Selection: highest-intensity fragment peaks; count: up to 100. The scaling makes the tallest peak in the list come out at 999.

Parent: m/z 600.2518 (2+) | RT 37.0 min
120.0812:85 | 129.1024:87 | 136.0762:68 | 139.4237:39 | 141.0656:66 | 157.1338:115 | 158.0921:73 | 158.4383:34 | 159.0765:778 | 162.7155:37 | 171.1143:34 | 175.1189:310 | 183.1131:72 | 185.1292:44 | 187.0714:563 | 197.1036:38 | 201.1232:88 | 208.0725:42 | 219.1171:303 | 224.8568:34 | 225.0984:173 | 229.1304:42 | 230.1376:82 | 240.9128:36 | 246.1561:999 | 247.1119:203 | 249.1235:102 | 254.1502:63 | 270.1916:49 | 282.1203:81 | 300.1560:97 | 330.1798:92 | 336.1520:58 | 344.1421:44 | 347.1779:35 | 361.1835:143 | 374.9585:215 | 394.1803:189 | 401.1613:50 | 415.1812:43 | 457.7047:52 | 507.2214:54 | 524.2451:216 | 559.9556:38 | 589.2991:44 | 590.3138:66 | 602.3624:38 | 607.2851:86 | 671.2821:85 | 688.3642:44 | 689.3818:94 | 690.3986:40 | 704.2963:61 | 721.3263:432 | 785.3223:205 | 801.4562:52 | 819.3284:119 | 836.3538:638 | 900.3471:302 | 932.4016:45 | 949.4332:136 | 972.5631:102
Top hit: DALDNM[Oxidation]YDAR [high, 99%]
Elemental formula: C48H74N14O20S
Calculated monoisotopic mass: 1198.4925 Da
Cleavages seen: 8 of 9
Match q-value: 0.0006
From protein: Dynein (PTSG_09935, F2UNK1)
Observed mass: 1198.489 Da
Order taken from the database: D1-A2
Labelled peaks: 136.0762 = imm. Y, 157.1338 = int. AL-CO, 158.0921 = y1-NH3, 159.0765 = a2, 175.1189 = y1, 185.1292 = int. AL, 187.0714 = b2, 229.1304 = y2-NH3, 246.1561 = y2, 300.1560 = b3, 361.1835 = y3, 415.1812 = b4, 507.2214 = y8++, 524.2451 = y4, 607.2851 = y5-CH4SO, 671.2821 = y5, 721.3263 = y6-CH4SO, 785.3223 = y6, 836.3538 = y7-CH4SO, 900.3471 = y7, 949.4332 = y8-CH4SO

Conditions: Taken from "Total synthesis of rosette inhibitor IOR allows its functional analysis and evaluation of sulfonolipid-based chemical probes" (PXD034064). The protein sample was treated with trypsin for digestion.